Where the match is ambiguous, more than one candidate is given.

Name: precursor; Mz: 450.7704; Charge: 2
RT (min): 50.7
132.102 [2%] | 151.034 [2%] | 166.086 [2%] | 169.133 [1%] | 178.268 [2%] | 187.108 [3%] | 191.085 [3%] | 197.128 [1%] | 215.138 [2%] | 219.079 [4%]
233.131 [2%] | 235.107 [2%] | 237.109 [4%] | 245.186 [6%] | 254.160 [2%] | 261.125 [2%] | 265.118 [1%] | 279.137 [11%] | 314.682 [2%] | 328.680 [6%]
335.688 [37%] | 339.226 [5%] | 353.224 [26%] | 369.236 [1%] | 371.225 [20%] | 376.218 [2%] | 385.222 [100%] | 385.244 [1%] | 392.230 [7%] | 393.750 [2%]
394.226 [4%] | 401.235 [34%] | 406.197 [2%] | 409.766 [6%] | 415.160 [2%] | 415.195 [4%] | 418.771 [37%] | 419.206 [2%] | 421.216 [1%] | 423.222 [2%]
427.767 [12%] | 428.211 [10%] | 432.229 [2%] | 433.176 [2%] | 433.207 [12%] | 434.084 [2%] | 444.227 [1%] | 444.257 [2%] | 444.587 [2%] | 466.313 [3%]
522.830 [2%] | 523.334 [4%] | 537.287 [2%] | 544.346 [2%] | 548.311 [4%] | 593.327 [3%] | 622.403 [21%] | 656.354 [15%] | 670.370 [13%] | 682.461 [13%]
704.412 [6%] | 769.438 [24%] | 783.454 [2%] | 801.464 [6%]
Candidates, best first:
* VPRLGVM(+15.99)L | 0.99
Chemical formula: C40H73N11O10S; Explained intensity: 53%; Backbone bonds with an ion: 7 of 7; Order not shown by the fragments: none
Fragment annotation: b7²⁺ (385.222), parent-CH4SO²⁺ (418.771), y7²⁺ (401.235), b7 (769.438), b6 (622.403), internal PRLGVM(+15.99) (670.370), y2 (279.137), y6 (704.412), y7 (801.464), b5 (523.334), y5 (548.311), b4 (466.313), b7-H2O²⁺ (376.218), y2-CH4SO (215.138), y1 (132.102), y2-H2O (261.125), internal PR (254.160), b2 (197.128), y7-CH4SO²⁺ (369.236), a2 (169.133)

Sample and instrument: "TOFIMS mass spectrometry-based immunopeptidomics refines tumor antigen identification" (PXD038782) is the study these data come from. The biological material was derived from Homo sapiens. Experimental condition: extract: HLA ligand immunoaffinity purification; method: Orbitrap Fusion Lumos DDA. Measurement was carried out with no protease digestion. These are CID spectra.